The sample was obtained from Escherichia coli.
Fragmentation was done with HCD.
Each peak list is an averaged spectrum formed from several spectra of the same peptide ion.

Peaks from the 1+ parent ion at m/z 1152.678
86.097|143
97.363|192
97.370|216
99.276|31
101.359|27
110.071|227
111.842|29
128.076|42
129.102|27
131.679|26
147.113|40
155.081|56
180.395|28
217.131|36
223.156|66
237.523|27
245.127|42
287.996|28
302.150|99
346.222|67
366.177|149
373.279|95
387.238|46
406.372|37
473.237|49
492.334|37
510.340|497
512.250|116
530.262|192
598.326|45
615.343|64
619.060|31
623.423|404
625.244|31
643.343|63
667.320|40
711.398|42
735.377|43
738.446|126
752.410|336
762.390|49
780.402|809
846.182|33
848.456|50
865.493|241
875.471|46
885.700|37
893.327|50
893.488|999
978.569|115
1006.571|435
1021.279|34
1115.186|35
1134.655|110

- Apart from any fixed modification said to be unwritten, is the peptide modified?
  No, there is none to report.

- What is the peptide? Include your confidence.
  GPFIDLHLLK (confidence 99%)

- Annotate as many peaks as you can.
  893.488 b8, 780.402 b7, 510.340 y4, 1006.571 b9, 623.423 y5, 752.410 a7, 865.493 a8, 110.071 immonium H, 530.262 b5, 366.177 int(DLH), 86.097 immonium L/I, 738.446 y6, 512.250 b5-H2O, 978.569 a9, 302.150 b3, 373.279 y3, 615.343 a6, 643.343 b6, 155.081 b2, 473.237 int(PFID), 762.390 b7-H2O, 875.471 b8-H2O, 245.127 int(PF), 147.113 y1, 492.334 y4-H2O, 217.131 int(PF-CO), 129.102 y1-H2O

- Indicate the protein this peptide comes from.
  Small ribosomal subunit protein uS19 (rpsS, P0A7U3), residues 8 to 17.

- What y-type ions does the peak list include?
  y1, y3, y4, y5 and y6.